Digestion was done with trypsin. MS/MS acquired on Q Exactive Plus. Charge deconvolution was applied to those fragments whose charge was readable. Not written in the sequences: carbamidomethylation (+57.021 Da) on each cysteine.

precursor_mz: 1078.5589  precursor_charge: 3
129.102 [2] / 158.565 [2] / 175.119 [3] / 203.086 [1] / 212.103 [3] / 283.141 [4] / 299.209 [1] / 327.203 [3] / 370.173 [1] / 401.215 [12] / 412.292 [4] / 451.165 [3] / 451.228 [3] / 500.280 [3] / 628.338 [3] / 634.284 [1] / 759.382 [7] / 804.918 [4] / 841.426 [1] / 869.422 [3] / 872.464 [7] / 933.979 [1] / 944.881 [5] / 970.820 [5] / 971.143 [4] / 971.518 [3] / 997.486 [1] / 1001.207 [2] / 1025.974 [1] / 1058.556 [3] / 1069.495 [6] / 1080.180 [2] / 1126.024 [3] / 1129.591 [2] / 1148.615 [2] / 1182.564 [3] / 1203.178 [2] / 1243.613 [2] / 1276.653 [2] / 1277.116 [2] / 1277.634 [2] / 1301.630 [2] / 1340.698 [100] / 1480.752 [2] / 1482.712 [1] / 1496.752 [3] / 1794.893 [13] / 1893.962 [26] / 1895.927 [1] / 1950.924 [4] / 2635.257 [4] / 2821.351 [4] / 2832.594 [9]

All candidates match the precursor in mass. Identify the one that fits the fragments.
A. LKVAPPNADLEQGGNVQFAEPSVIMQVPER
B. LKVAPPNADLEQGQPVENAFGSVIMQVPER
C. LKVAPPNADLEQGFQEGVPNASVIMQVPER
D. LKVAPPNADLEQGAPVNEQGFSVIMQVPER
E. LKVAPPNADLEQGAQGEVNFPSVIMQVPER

Candidate C: LKVAPPNADLEQGFQEGVPNASVIMQVPER. In terms of matched b and y ions, the counts are 11 for A, 11 for B, 17 for C, 11 for D and 11 for E.

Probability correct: 99%
Peaks accounted for:
- 1340.698: y12
- 1893.962: b18
- 1794.893: b17
- 401.215: y3
- 872.464: y7
- 759.382: y6
- 412.292: b4
- 283.141: int PNA
- 804.918: b15(2+)
- 1058.556: y9
- 1496.752: y28(2+)
- 628.338: y5
- 175.119: y1
- 500.280: y4
- 971.518: y8
- 212.103: int PN
- 1129.591: y10
- 1480.752: b14
- 1148.615: b11
- 370.173: int PNAS
- 299.209: int KVA